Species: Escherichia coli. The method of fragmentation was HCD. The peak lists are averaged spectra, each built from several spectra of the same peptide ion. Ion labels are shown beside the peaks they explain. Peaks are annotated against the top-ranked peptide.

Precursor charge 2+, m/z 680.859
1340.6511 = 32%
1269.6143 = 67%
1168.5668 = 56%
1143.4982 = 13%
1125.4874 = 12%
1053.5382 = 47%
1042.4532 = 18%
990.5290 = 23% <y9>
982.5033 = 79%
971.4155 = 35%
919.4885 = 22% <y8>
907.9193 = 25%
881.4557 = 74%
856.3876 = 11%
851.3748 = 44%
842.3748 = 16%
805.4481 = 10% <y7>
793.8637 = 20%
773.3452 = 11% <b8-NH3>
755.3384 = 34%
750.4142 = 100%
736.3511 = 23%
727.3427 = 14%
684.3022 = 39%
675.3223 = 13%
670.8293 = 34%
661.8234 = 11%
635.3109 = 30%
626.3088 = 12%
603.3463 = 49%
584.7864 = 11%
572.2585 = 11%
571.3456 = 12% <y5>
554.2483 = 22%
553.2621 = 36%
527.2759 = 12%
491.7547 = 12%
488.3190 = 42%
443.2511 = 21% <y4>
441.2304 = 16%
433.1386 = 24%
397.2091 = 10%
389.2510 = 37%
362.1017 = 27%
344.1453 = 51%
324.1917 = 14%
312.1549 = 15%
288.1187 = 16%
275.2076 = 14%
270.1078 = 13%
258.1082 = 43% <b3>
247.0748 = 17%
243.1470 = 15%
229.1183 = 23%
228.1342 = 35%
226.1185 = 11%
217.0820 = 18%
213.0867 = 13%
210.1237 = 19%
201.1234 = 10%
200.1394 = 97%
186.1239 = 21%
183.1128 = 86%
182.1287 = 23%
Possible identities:
  GAELANSFKPDVI: good
Mods: none
Chemical formula: C61H97N15O20
Calculated monoisotopic mass: 1359.7034 Da
Protein match: Bifunctional aldehyde-alcohol dehydrogenase AdhE (adhE, P0A9Q7)